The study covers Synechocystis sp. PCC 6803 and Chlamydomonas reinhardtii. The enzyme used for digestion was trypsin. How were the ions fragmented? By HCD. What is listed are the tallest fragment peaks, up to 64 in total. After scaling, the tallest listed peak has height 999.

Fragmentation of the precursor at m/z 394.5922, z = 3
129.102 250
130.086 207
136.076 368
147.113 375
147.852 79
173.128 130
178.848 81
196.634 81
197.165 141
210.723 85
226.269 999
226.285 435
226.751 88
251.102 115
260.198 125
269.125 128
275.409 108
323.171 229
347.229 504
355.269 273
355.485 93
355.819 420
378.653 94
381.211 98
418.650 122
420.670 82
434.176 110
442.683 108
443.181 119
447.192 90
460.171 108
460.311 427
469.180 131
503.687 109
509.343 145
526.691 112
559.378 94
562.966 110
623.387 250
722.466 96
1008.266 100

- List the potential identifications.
  1. KLIPGNVISLK (99%)

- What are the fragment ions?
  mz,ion
129.102,y1-H2O
130.086,y1-NH3
147.113,y1
260.198,y2
269.125,int(PGN)
347.229,y3
355.269,b3
460.311,y4
509.343,b5
559.378,y5
623.387,b6
722.466,b7

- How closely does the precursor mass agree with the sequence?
  Theory gives m/z 394.5921; the error is then +0.4 ppm.

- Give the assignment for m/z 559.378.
  For m/z 559.378, the assignment is y5: the last 5 residues (VISLK), charge 1+.